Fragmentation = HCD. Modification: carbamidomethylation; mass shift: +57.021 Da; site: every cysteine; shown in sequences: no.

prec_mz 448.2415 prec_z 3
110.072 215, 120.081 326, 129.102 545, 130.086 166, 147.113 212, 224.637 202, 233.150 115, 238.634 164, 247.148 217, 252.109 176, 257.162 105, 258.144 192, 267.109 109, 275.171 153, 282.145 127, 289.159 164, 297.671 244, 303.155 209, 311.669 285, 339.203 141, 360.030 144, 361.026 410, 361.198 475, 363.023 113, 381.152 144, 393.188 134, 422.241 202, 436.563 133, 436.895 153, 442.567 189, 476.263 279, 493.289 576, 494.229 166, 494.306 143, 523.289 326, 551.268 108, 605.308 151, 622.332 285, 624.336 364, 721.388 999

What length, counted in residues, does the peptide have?
It has 11 residues.

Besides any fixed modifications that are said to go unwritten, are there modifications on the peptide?
No, nothing to report.

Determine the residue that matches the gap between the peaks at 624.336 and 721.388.
Gap 97.052: proline (P), residue mass 97.053.

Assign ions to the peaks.
y1+ at 147.113 | y2+ at 275.171 | y3+ at 422.241 | y4+ at 523.289 | y5+ at 624.336 | y6+ at 721.388 | y6++ at 361.198 | y9++ at 551.268 | b4+ at 493.289 | b4++ at 247.148 | b5+ at 622.332 | b5++ at 311.669 | y1-H2O+ at 129.102 | y1-NH3+ at 130.086 | y2-H2O+ at 257.162 | y2-NH3+ at 258.144 | b3-NH3+ at 339.203 | b4-NH3+ at 476.263 | b4-NH3++ at 238.634 | b5-NH3+ at 605.308 | b5-NH3++ at 303.155 | precursor-NH3+++ at 442.567 | NH internal at 252.109 | HE internal at 267.109 | NHE internal at 381.152 | imm. H at 110.072 | imm. F at 120.081

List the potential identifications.
* KINHEPTTFQK (almost certain)

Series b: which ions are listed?
b4 and b5.

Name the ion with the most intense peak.
The signal at m/z 721.388 is annotated y6+: the last 6 residues (PTTFQK), charge 1+.